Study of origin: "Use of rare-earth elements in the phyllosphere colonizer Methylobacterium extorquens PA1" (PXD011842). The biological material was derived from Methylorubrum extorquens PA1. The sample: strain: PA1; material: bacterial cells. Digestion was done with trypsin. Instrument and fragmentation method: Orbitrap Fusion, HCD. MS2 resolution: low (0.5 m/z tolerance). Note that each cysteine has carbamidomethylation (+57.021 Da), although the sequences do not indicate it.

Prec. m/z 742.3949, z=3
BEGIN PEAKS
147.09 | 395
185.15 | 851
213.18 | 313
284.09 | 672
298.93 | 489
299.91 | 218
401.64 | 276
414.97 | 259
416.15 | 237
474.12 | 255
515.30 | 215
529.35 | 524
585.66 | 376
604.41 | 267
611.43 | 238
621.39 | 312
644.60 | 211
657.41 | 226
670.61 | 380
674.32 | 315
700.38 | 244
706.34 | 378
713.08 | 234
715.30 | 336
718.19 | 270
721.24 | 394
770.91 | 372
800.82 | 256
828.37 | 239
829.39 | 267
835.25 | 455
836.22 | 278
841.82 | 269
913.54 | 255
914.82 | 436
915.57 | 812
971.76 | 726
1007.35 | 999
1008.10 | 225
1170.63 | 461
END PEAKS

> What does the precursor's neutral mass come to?
With 1.00728 as the proton mass, (m/z − 1.00728) × 3 = 2224.163 Da.

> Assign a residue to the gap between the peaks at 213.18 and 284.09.
Gap 70.91: alanine (A), residue mass 71.04.

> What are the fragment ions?
y1+ +K (147.09), y7+ (829.39), y10++ +PWG (585.66), y13++ +AVA (706.34), y14++ +E (770.91), y15++ +E (835.25), y16++ +C (914.82), y17++ +L (971.76), y18++ +A (1007.35), b2+ +LV (213.18), b3+ +A (284.09), y16-H2O+++ (604.41), a2+ (185.15), y12++ or b12++ (670.61)

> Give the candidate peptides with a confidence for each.
1. LVALCEEAVAPWGDRAQVLK: 0.99

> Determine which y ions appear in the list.
y1, y7, y10, y13, y14, y15, y16, y17 and y18.